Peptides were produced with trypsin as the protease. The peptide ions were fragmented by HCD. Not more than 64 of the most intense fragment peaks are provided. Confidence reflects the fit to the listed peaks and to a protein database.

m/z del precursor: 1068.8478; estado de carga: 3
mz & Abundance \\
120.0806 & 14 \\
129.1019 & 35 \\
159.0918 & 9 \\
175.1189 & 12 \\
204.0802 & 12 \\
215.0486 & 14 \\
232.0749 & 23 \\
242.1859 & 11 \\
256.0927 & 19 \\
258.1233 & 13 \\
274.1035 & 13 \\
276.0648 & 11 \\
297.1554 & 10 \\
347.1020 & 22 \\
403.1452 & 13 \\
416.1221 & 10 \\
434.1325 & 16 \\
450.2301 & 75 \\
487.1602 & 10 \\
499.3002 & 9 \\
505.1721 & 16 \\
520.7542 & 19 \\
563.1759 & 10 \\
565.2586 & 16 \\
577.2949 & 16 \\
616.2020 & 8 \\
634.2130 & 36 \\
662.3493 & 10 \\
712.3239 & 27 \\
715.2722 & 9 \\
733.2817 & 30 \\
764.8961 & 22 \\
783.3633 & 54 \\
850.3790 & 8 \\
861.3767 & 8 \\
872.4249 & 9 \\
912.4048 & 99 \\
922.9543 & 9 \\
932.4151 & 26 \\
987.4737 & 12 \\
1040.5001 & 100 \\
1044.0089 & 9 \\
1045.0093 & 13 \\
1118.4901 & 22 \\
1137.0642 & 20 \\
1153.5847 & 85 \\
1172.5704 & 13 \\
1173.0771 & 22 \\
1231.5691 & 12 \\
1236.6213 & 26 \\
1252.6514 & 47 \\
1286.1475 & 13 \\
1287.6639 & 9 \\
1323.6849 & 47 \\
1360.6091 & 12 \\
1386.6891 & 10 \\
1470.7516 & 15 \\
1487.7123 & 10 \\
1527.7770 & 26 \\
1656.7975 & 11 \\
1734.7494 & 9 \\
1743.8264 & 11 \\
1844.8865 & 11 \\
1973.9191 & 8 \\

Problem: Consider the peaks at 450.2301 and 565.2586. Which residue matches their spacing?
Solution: Spacing 115.0285 -> aspartate (D), residue mass 115.0269.

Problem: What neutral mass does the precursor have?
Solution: Evaluating 3 × (m/z − 1.00728) gives 3203.522 Da.

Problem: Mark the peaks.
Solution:
y9+ 1040.5001
y8+ 912.4048
y10+ 1153.5847
y4+ 450.2301
y7+ 783.3633
y11+ 1252.6514
y12+ 1323.6849
b6+ 634.2130
b7+ 733.2817
y6+ 712.3239
y14+ 1527.7770
y22++ 1236.6213
b9+ 932.4151
b2+ 232.0749
b10+ 1118.4901
b3+ 347.1020
y21++ iso1 1173.0771
y20++ 1137.0642
int. DSA-H2O 256.0927
y9++ 520.7542
y5+ 565.2586
y10++ 577.2949
b4+ 434.1325
b5+ 505.1721
y13+ 1470.7516
imm F 120.0806
int. AW 258.1233
int. DSA 274.1035
int. DSAE 403.1452
y23++ 1286.1475
y21++ 1172.5704
y1+ 175.1189
b12+ 1360.6091
b11+ 1231.5691
y18++ 987.4737
a2+ 204.0802
int. IK 242.1859
int. C(cam)D 276.0648
y17+ 1844.8865
b4-H2O+ 416.1221
b5-H2O+ 487.1602
y12++ 662.3493
y19++ 1044.0089
b16+ 1734.7494
y17++ 922.9543
b7-H2O+ 715.2722
imm W 159.0918
y16++ 872.4249
int. KAWL 499.3002
b6-H2O+ 616.2020
y18+ 1973.9191
b8+ 861.3767

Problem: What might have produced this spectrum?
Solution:
1) AC(cam)DSAEVKAWLETSEGFAVIKEAFDSTSR: 99%

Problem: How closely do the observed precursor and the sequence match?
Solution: The calculated m/z is 1068.8433, so the error is +4.2 ppm.

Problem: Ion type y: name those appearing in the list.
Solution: y1, y4, y5, y6, y7, y8, y9, y10, y11, y12, y13, y14, y16, y17, y18, y19, y20, y21, y22 and y23.

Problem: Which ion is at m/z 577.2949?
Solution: The peak at m/z 577.2949 is y10++: the last 10 residues (IKEAFDSTSR), charge 2+.